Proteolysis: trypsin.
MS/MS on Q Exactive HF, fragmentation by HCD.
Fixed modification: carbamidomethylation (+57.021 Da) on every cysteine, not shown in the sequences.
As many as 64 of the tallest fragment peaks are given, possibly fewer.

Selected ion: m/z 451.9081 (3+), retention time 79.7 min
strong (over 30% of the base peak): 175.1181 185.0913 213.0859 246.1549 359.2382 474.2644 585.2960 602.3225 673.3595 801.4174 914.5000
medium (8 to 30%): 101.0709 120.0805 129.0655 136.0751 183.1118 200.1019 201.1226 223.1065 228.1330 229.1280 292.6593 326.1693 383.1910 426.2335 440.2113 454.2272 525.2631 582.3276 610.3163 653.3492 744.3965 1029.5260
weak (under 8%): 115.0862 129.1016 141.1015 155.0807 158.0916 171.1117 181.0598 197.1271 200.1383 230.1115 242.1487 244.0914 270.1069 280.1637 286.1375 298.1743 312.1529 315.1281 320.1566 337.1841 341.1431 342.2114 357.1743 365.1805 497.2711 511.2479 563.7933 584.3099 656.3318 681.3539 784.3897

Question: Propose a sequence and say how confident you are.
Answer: AGVPDLGAAQDLAR
How sure: 0.99
Next best: none

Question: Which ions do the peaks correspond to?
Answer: a2 (101.07) | b2 (129.07) | y1-NH3 (158.09) | LG internal (171.11) | y1 (175.12) | PD-CO internal (185.09) | VP internal (197.13) | AQ internal (200.10) | a3 (200.14) | PD internal (213.09) | b3 (228.13) | y2-NH3 (229.13) | LGA internal (242.15) | QD internal (244.09) | y2 (246.15) | DLG internal (286.14) | y5-H2O 2+ (292.66) | VPD internal (312.15) | AQD internal (315.13) | PDL internal (326.17) | y6 2+ (337.18) | y3-NH3 (342.21) | QDL internal (357.17) | y3 (359.24) | PDLG internal (383.19) | b5 (440.21) | PDLGA internal (454.23) | y4 (474.26) | PDLGAA internal (525.26) | y11 2+ (563.79) | y5-H2O (584.31) | y5-NH3 (585.30) | y5 (602.32) | b7 (610.32) | y6-NH3 (656.33) | y6 (673.36) | b8 (681.35) | y7 (744.40) | y8-NH3 (784.39) | y8 (801.42) | y9 (914.50) | y10 (1029.53)

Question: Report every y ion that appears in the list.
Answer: y1, y2, y3, y4, y5, y6, y7, y8, y9, y10 and y11.

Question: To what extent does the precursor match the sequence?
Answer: Taking 451.9089 as the calculated m/z, the error equals -1.7 ppm.

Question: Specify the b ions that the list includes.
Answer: b2, b3, b5, b7 and b8.